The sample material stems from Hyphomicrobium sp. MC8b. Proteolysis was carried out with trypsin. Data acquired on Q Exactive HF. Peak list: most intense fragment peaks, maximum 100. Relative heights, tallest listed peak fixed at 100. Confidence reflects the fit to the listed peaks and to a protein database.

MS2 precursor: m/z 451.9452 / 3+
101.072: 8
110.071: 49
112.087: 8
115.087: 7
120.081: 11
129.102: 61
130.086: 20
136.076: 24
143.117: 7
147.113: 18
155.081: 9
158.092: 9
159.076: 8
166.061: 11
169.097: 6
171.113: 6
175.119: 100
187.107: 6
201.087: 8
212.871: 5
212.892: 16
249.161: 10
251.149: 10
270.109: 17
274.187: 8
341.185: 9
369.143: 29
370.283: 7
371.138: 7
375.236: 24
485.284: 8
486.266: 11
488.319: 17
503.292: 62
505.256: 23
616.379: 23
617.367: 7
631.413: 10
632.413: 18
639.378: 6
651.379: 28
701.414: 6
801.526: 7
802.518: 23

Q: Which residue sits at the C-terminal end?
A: R, arginine.

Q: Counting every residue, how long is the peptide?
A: Its length is 12 residues.

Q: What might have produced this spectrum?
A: KKIPGDVIQTVR (0.99)

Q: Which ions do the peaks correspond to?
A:
mz,ion
101.072,Imm-Q
112.087,Imm-R-NH3
129.102,b2^2
155.081,PG internal
158.092,y1-NH3
175.119,y1
270.109,PGD internal
274.187,y2
370.283,b3
375.236,y3
485.284,y4-H2O
486.266,y4-NH3
503.292,y4
616.379,y5
639.378,b6

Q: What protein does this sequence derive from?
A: Two component transcriptional regulator, winged helix family (SAMN04488557_4206, A0A1I7NX07, Hyphomicrobium facile), residues 199 to 210 (other genes whose proteins hold it: 1).

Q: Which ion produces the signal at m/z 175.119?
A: Assignment for m/z 175.119: y1, i.e. the last residue (R), charge 1+.

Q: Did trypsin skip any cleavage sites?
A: missed=2; after K1 and K2.

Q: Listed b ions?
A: b2, b3 and b6.